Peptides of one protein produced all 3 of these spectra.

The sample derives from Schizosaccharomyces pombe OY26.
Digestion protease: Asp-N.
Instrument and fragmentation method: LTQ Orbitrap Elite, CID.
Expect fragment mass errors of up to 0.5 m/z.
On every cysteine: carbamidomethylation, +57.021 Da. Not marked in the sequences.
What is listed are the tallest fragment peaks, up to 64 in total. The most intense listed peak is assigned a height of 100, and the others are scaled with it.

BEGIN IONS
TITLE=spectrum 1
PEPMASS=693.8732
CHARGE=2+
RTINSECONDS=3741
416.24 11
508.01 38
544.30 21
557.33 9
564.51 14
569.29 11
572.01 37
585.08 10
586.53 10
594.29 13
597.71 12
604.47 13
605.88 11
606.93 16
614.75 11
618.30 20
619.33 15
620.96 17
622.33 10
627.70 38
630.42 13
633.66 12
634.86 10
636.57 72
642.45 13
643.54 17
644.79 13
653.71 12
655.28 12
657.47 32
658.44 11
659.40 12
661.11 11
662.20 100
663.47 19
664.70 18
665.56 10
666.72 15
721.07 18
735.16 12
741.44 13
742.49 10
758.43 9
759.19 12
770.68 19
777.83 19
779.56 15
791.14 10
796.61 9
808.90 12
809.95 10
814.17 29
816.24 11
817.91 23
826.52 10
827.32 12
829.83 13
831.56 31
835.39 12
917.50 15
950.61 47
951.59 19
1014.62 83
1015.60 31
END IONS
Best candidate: DEKPM[+15.9949]IIQRLQ, 99%
Matched peaks: y3 (416.24), y8 2+ (508.01), y4 (544.30), y9 2+ (572.01), y10 2+ (636.57), y5 (657.47), y5 isotope (658.44), y6 (770.68), b7-NH3 (826.52), y7 (917.50), y8 (1014.62), y8 isotope (1015.60)

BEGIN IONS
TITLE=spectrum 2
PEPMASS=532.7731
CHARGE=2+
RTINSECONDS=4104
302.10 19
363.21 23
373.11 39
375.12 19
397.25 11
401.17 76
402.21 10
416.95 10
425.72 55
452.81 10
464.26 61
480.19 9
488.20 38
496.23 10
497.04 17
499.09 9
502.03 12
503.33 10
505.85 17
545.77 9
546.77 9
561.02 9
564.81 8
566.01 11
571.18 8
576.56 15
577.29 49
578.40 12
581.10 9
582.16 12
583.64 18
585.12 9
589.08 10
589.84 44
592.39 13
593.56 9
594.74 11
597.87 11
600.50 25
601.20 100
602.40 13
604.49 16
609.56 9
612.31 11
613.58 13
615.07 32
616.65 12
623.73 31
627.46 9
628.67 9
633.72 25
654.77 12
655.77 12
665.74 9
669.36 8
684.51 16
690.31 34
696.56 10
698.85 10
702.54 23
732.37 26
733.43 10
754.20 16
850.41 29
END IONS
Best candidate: DVCLITSTR, 99%
Matched peaks: y3 (363.21), b3 (375.12), y7 2+ (425.72), y4 (464.26), b4 (488.20), y5 (577.29), y5 isotope (578.40), b5 (601.20), y6 (690.31), y7 (850.41)

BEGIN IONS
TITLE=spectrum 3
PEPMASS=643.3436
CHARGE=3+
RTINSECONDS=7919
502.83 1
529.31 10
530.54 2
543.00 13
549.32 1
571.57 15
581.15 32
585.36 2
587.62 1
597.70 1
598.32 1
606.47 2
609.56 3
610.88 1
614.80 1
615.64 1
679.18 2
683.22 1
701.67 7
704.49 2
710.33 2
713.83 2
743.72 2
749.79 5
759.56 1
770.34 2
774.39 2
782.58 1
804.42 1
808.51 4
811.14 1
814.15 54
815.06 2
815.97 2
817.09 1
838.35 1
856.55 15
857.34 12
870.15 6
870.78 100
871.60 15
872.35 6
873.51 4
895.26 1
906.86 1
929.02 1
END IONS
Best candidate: DYHLMVLPQMLRELIG, 99%
Matched peaks: b4 (529.31), b13 3+ (543.00), b13 2+ (814.15), b14 2+ (870.78)

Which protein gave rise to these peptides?
Alpha,alpha-trehalose-phosphate synthase [UDP-forming] (tps1, P40387).

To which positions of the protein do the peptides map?
DEKPMIIQRLQ (75-85), DYHLMVLPQMLRELIG (158-173), DVCLITSTR (384-392).

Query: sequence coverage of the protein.
Sequence coverage is 7% (36 of 513 residues).